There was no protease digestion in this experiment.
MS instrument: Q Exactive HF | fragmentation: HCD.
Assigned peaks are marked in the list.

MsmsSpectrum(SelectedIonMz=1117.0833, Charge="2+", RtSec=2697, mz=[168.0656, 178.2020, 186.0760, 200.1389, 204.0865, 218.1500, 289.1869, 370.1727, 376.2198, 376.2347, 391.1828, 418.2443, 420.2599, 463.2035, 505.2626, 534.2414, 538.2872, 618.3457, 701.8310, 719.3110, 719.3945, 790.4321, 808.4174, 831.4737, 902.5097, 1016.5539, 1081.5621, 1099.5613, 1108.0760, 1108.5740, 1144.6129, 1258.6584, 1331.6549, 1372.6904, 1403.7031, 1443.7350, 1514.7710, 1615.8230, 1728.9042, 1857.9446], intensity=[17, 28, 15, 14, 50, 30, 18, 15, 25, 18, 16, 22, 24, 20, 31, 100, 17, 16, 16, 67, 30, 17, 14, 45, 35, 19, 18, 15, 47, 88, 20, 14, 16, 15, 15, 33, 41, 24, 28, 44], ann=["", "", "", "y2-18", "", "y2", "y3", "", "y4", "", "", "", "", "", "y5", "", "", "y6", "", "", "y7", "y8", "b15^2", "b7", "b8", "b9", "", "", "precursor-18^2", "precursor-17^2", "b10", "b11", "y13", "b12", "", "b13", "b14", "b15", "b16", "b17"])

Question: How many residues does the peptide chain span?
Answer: 21 residues.

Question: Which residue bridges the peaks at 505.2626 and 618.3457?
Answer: The spacing comes out at 113.0831. That corresponds to leucine or isoleucine (L/I), residue mass 113.0841.

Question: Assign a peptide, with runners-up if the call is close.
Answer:
#1 GVYERILANQNNAATLESAKA (prob. 99%)